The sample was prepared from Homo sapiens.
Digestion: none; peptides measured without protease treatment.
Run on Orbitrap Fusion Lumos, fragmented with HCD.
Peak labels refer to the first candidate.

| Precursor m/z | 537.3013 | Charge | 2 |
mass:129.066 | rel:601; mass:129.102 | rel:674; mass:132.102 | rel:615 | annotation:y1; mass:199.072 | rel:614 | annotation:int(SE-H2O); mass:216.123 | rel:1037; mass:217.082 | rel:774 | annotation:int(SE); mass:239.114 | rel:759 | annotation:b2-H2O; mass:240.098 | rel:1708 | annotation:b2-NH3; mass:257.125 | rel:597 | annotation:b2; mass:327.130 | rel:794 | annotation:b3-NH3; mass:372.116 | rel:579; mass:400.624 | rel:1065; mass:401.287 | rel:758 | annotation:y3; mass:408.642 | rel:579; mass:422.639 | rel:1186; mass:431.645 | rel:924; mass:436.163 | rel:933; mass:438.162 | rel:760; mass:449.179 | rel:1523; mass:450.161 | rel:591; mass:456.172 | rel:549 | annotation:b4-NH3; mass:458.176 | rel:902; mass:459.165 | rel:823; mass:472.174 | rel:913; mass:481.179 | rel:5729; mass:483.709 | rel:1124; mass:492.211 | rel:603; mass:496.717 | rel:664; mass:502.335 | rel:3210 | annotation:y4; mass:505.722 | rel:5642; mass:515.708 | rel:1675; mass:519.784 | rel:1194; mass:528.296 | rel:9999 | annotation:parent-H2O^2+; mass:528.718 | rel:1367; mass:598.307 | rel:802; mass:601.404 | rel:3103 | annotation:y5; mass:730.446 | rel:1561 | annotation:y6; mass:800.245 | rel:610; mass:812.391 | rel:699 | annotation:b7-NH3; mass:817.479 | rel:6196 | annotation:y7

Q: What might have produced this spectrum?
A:
1. QQSEVTRIL (confident)

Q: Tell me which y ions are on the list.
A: y1, y3, y4, y5, y6 and y7.

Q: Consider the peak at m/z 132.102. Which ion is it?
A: That's y1 at m/z 132.102, in other words the last residue (L), charge 1+.